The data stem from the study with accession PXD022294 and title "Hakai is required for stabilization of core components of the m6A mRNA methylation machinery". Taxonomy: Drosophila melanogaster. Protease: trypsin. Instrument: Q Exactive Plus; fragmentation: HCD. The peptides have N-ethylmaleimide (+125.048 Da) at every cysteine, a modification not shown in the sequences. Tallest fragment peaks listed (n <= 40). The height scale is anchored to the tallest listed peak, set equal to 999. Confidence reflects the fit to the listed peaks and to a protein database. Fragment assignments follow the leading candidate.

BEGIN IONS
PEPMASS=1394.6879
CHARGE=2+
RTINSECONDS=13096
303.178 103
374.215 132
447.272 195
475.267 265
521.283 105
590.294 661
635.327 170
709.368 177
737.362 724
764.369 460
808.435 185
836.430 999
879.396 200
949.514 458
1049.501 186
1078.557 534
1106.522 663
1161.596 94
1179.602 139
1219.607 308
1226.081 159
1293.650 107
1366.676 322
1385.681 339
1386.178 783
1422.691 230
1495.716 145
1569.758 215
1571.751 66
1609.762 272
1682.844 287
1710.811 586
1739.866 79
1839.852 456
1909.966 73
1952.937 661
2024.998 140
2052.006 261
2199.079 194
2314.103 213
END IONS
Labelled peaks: 303.178 y2; 374.215 y3; 521.283 y4; 635.327 y5; 764.369 y6; 879.396 y7; 1049.501 y9; 1106.522 y10; 1219.607 y11; 1366.676 y12; 1495.716 y13; 1609.762 y14; 1710.811 y15; 1839.852 y16; 1952.937 y17; 2052.006 y18; 2199.079 y19; 2314.103 y20; 1226.081 y21++; 475.267 b4; 590.294 b5; 737.362 b6; 836.430 b7; 949.514 b8; 1078.557 b9; 1179.602 b10; 1293.650 b11; 1422.691 b12; 1569.758 b13; 1682.844 b14; 1739.866 b15; 1909.966 b17; 2024.998 b18; 1161.596 b10-H2O; 447.272 a4; 709.368 a6; 808.435 a7; 1385.681 parent-H2O++; 1386.178 parent-NH3++
Suggested sequence: (pyro)-QLLHDFVLETNEFLGGLDENFAQR
Estimated probability: 0.99
Other candidates: none
Modified residues: cyclisation to pyroglutamate on the N-terminus; Error: +3.9 ppm; Bond coverage: 19 of 23; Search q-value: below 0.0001; Observed mass: 2787.361 Da; Order not shown by the fragments: Q1-L3, G16-L17, Q23-R24